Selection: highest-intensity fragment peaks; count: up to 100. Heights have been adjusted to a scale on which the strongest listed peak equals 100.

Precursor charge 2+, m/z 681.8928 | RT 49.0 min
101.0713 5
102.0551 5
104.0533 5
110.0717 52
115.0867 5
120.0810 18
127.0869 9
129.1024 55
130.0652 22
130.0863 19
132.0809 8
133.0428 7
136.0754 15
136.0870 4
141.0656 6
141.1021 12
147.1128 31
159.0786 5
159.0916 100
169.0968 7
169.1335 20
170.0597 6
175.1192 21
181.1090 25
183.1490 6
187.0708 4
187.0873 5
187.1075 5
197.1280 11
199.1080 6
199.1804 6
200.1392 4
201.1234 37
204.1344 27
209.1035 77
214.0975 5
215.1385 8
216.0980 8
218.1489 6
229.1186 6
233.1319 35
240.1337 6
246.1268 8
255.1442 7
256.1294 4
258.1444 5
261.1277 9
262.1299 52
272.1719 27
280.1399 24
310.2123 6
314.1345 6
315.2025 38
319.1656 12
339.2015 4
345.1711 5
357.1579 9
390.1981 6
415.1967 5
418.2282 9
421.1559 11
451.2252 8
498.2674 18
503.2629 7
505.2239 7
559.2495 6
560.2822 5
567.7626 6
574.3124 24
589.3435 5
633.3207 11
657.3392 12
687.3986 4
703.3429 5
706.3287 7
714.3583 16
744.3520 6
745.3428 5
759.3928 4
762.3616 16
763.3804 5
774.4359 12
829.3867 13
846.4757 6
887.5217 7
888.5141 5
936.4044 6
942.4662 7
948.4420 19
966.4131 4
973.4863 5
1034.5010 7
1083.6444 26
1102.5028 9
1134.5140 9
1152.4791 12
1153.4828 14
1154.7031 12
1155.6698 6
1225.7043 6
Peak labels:
immonium H: 110.0717
y1-H2O: 129.1024
y1-NH3: 130.0863
y1: 147.1128
a2: 181.1090
y2-NH3: 187.1075
y2: 204.1344
b2: 209.1035
int AAP: 240.1337
int SIG: 258.1444
b3-H2O: 262.1299
b3: 280.1399
int PVI: 310.2123
y3: 319.1656
int AAPV: 339.2015
y4: 418.2282
y6: 574.3124
b6: 589.3435
y7: 687.3986
y8: 774.4359
b9: 846.4757
y9: 887.5217
y11: 1083.6444
y13: 1225.7043
Peptide: HAAPVISIGVVDGK (confident, 99%)
Molecular formula: C61H103N17O18 | Explained intensity: 37% | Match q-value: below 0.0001 | Protein: Lethal giant larvae homologue 2 domain-containing protein (DPMN_035225, A0A9D4RMQ0) | Position in protein: 783-796 | Species: Dreissena polymorpha | Stretches of unproven order: P4-V5

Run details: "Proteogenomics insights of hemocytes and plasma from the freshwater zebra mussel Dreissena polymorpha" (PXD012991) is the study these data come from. The specimen is from Dreissena polymorpha. Proteogenomic study of zebra mussel hemolymph combining RNA-seq-derived protein databases with shotgun proteomics to discover immune proteins in hemocytes and plasma. Four hemolymph-derived protein samples were analysed. Proteins run briefly into SDS-PAGE, excised as a single band, trypsin digested; peptides analysed by LC-MS/MS on a Q Exactive HF. Peptides were produced with trypsin as the protease.